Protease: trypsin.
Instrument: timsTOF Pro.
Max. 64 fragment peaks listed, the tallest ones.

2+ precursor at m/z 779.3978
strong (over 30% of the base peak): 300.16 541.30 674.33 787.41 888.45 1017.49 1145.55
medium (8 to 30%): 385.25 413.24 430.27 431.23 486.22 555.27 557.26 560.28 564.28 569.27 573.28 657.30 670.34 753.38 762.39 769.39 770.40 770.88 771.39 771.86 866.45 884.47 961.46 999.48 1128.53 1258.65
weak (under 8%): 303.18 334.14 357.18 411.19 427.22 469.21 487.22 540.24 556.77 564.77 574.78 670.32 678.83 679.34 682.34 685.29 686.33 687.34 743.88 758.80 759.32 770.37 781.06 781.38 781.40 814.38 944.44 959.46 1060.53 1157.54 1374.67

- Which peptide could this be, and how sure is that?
  AIDLQETINEQQR
Confidence: confident, 99%

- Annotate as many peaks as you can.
  y2 +QR	303.18
y3 +Q	431.23
y4 +E	560.28
y5 +N	674.33
y6 +I	787.41
y7 +T	888.45
y8 +E	1017.49
y9 +Q	1145.55
y9 2+	573.28
y10 +L	1258.65
y11 2+ +D	687.34
y12 2+ +I	743.88
b3 +AID	300.16
b4 +L	413.24
b5 +Q	541.30
b6 +E	670.34
b7 +T	771.39
b8 +I	884.47
y5-NH3	657.30
y6-H2O	769.39
y6-NH3	770.37
y8-H2O	999.48
y9-NH3	1128.53
y9-H2O 2+	564.28
y9-NH3 2+	564.77
y11-NH3 2+	678.83
b7-H2O	753.38
b8-H2O	866.45
a4	385.25
prec-H2O 2+	770.40
prec-NH3 2+	770.88
DLQ internal	357.18